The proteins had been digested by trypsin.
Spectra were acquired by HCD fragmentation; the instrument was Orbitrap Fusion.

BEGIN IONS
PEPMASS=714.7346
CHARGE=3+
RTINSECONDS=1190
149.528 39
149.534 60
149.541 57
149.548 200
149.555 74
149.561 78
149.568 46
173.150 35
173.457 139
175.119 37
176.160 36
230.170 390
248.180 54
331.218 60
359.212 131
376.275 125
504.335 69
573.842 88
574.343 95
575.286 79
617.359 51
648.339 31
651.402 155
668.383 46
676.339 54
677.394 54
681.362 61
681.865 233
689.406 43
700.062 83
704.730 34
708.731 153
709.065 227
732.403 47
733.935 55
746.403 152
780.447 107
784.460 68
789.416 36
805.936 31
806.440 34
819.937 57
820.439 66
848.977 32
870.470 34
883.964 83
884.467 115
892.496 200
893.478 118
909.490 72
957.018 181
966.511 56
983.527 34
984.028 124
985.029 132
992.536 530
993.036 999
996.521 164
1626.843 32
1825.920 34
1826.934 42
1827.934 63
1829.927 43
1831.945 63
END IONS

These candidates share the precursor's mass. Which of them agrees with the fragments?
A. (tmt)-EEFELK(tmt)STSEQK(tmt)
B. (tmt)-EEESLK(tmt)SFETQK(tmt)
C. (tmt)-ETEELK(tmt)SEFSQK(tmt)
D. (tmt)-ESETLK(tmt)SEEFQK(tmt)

The answer is D. How many b and y ions match? 6 for A, 6 for B, 6 for C and 20 for D.

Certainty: 99%
Identified fragments:
ion	m/z
tag ion	230.170
a1+	331.218
b1+	359.212
y1+	376.275
y2+	504.335
b6++	573.842
int. K(tmt)SE	574.343
b3+	575.286
b7++	617.359
a4+	648.339
y3+	651.402
y7-H2O++	668.383
b4+	676.339
y7++	677.394
precursor-H2O+++	708.731
precursor-NH3+++	709.065
y8++	733.935
b9++	746.403
y4+	780.447
y9++	784.460
b5+	789.416
b10++	819.937
b10++ isotope	820.439
y10++	848.977
b11++	883.964
b11++ isotope	884.467
y11++	892.496
y5+	909.490
y6+	996.521